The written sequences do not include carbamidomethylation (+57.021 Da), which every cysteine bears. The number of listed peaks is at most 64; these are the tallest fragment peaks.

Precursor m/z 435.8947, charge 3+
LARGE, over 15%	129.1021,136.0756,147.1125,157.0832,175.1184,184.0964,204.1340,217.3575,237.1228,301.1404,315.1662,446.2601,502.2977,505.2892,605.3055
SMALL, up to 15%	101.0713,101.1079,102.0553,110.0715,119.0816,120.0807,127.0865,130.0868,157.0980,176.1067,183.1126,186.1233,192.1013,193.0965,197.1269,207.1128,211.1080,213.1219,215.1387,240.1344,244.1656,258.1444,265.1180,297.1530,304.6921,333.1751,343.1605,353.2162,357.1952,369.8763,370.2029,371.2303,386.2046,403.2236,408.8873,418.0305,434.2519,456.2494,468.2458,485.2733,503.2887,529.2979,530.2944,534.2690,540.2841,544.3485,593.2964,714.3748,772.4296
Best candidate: KELNK[Succinyl]M[Oxidation]LEGK [99%]
Mods: succinylation on K5 and oxidation on M6
Elemental formula: C55H96N14O20S
Mass error: -1.8 ppm
Bond coverage: 8 of 9
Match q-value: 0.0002
Protein: Dihydrolipoyllysine-residue acetyltransferase component of pyruvate dehydrogenase complex, mitochondrial (Dlat, Q8BMF4)
Organism: Mus musculus
Identified fragments: [(101.1079, "a1+"), (102.0553, "E immonium"), (129.1021, "y1-H2O+"), (130.0868, "y1-NH3+"), (147.1125, "y1+"), (186.1233, "y2-H2O+"), (204.1340, "y2+"), (240.1344, "b2-H2O+"), (258.1444, "b2+"), (297.1530, "y5++"), (315.1662, "y3-H2O+"), (333.1751, "y3+"), (353.2162, "b3-H2O+"), (357.1952, "b5++"), (371.2303, "b3+"), (446.2601, "y4+"), (468.2458, "b4-NH3+"), (485.2733, "b4+"), (529.2979, "y5-CH4SO+"), (593.2964, "y5+")]

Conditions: Sample: Mus musculus. Digestion: trypsin. Peptides were fragmented with HCD and the spectra were recorded on Q Exactive HF.